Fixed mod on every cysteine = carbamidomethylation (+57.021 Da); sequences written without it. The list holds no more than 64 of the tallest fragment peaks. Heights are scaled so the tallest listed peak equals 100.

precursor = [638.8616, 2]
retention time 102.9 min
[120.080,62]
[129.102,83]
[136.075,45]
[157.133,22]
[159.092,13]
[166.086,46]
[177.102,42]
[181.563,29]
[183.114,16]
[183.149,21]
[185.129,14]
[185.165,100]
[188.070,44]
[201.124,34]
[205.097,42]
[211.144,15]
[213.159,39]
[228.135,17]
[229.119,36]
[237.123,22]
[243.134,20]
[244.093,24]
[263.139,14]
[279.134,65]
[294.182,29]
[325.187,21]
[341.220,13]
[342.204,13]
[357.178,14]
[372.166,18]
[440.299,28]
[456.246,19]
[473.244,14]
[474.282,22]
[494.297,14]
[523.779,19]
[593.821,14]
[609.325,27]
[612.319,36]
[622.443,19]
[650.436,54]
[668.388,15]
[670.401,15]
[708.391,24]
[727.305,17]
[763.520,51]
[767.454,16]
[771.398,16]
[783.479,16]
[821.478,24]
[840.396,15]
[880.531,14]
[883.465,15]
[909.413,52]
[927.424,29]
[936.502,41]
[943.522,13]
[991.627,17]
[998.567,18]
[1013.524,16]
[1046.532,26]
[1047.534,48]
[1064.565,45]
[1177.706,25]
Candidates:
#1 LVQDLVDSLKF (confidence 99%)
PTMs: none; Elemental formula: C59H97N13O18; Precursor error: +0.9 ppm; Explained intensity: 32%; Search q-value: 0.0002
Ion assignments:
185.165 a2+
120.080 imm(F)
1047.534 y9-NH3+
166.086 y1+
1064.565 y9+
936.502 y8+
213.159 b2+
294.182 y2+
609.325 y5+
821.478 y7+
708.391 y6+
523.779 y9-H2O++
456.246 b4+
668.388 b6+
357.178 internal-QDL
494.297 y4+
341.220 b3+

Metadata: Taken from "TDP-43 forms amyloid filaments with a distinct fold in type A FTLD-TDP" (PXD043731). In terms of species, the sample is from Homo sapiens. The enzyme used for digestion was chymotrypsin. Mass spectrometer: Orbitrap Eclipse. Fragmentation method: HCD.